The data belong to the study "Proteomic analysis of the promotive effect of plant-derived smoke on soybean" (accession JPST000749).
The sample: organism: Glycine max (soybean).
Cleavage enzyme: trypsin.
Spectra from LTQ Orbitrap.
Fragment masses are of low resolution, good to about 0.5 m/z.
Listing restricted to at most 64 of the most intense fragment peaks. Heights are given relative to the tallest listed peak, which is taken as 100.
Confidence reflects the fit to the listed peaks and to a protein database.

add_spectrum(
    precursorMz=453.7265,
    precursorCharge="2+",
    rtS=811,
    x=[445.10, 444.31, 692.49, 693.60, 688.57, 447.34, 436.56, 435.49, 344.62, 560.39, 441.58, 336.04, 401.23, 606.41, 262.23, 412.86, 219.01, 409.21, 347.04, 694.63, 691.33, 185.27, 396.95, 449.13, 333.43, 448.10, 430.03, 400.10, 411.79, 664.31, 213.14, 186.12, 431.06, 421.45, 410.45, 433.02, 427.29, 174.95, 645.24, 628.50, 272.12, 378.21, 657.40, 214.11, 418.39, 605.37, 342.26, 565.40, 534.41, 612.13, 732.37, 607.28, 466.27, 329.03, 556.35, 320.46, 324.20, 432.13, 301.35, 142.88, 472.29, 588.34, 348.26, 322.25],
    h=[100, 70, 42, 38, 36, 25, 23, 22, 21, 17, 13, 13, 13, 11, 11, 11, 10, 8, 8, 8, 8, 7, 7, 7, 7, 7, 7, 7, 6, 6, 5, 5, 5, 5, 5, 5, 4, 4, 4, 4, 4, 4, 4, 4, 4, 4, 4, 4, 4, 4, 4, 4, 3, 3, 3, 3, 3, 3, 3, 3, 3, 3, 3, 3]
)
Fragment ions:
- b2, 219.01
- y2, 262.23
- y6++, 344.62
- b3, 347.04
- y7-H2O++, 401.23
- p-H2O++, 445.10
- y4, 447.34
- b5-H2O, 556.35
- y5, 560.39
- b6, 645.24
- y6, 688.57
- b7, 732.37
Assignment: SMQLNASR
Estimated probability: 99%
Runners-up: none close
Modifications: none | Bond coverage: 5 of 7 | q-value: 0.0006 | Measured neutral mass: 905.438 Da | Order taken from the database: S1-M2, N5-A6